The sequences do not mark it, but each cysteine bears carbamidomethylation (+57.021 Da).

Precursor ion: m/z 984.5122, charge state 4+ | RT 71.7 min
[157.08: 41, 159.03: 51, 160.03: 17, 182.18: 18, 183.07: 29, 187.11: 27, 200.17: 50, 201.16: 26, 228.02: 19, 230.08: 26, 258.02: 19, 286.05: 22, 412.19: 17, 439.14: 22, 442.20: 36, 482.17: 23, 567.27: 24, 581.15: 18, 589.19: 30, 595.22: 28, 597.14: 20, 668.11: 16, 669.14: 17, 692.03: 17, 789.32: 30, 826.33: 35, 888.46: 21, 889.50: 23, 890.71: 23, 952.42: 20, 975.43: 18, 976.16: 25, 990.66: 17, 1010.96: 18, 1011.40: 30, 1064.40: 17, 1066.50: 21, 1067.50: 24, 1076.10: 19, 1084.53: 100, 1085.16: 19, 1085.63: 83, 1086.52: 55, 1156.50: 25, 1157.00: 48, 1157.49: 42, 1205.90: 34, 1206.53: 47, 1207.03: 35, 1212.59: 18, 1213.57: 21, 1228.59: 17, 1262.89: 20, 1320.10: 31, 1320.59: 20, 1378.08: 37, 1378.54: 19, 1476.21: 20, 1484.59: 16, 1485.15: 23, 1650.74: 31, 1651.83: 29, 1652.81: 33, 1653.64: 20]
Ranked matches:
1) AISN(-17.03)NEADAVTLDGGLVYEAGLKPNNLKPVVAEFHGTK	doubtful
2) AISNN(-17.03)EADAVTLDGGLVYEAGLKPNNLKPVVAEFHGTK	doubtful
Peak identities (top candidate): [(1084.53, "y10"), (1157.00, "y21^2"), (1206.53, "y22^2"), (157.08, "a2"), (442.20, "y4"), (1320.10, "y25^2"), (1650.74, "y15"), (589.19, "y5"), (789.32, "y7"), (1651.83, "y15 isotope"), (595.22, "b6-NH3"), (230.08, "y2-H2O"), (1067.50, "y10-NH3"), (888.46, "y8"), (1262.89, "y23^2"), (1085.16, "y31^3"), (1010.96, "y19^2"), (1212.59, "y11"), (1484.59, "y28^2")]

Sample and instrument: The peptides come from proteins digested with trypsin. Precursors were fragmented using HCD. Expect fragment mass errors of up to 0.5 m/z.